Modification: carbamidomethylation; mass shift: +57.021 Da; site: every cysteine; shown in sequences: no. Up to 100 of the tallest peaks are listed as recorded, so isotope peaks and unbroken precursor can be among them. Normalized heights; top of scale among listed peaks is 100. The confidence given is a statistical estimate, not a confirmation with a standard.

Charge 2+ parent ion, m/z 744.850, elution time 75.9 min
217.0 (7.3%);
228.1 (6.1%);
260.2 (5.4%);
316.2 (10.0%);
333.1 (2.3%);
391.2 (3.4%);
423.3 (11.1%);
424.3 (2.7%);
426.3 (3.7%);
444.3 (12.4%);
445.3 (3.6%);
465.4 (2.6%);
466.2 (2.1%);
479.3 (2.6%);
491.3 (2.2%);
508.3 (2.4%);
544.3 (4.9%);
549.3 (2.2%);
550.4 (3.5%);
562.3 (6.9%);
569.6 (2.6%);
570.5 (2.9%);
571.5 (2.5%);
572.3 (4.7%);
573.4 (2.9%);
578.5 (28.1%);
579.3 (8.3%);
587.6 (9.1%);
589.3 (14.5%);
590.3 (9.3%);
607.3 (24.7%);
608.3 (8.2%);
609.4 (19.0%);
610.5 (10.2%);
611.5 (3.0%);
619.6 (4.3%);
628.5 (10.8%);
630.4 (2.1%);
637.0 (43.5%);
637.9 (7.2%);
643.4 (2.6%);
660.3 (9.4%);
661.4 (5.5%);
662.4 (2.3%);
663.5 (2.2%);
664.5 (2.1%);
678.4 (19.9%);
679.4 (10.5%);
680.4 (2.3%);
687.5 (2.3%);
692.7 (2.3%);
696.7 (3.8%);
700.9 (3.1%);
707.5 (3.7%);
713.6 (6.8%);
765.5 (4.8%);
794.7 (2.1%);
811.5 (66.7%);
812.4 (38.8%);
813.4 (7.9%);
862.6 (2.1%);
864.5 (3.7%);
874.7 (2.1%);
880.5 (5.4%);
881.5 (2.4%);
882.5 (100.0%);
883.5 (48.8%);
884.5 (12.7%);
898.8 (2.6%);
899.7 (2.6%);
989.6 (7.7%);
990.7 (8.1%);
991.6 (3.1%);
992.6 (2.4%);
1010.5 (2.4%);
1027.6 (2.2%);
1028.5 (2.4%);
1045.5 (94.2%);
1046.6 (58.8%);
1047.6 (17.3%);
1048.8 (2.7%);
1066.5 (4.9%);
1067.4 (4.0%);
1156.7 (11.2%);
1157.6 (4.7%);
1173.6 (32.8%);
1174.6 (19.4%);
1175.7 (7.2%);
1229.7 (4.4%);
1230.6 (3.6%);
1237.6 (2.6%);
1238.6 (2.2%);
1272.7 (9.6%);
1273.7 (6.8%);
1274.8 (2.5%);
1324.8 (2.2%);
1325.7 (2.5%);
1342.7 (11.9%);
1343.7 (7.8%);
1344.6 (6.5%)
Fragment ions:
| m/z | ion |
|---|---|
| 260.2 | y2 +LK |
| 423.3 | y3 +Y |
| 609.4 | y4 +W |
| 811.5 | y6 +SD |
| 882.5 | y7 +A |
| 1045.5 | y8 +Y |
| 1173.6 | y9 +Q |
| 587.6 | y9++ |
| 1272.7 | y10 +V |
| 637.0 | y10++ |
| 316.2 | b3 +SEV |
| 444.3 | b4 +Q |
| 607.3 | b5 +Y |
| 678.4 | b6 +A |
| 765.5 | b7 +S |
| 880.5 | b8 +D |
| 1066.5 | b9 +W |
| 1342.7 | b11 +YL |
| 864.5 | y7-H2O |
| 1027.6 | y8-H2O |
| 1028.5 | y8-NH3 |
| 1156.7 | y9-NH3 |
| 578.5 | y9-H2O++ |
| 426.3 | b4-H2O |
| 589.3 | b5-H2O |
| 660.3 | b6-H2O |
| 424.3 | y3 isotope |
| 445.3 | b4 isotope |
| 608.3 | b5 isotope |
| 610.5 | y4 isotope |
| 679.4 | b6 isotope |
| 812.4 | y6 isotope |
| 881.5 | b8 isotope |
| 883.5 | y7 isotope |
| 1046.6 | y8 isotope |
| 1067.4 | b9 isotope |
| 1157.6 | y9-NH3 isotope |
| 1174.6 | y9 isotope |
| 1273.7 | y10 isotope |
| 1343.7 | b11 isotope |
Candidates, best first:
1. SEVQYASDWYLK [probable, 90%]
Formula: C69H97N15O22
Calculated mass: 1487.6933 Da
Backbone bonds with an ion: 10 of 11
From protein: Uncharacterized protein (mhp313, Q600Z0)
Neutral mass: 1487.685 Da
Order taken from the database: S1-E2

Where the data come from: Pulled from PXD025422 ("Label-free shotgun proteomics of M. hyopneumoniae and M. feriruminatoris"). Species listed for the study: Mesomycoplasma hyopneumoniae 232 and Mycoplasma feriruminatoris. The digesting enzyme was trypsin. Instrument: LTQ Orbitrap Velos (fragmentation by CID). The fragment scans are low resolution (about ±0.5 m/z).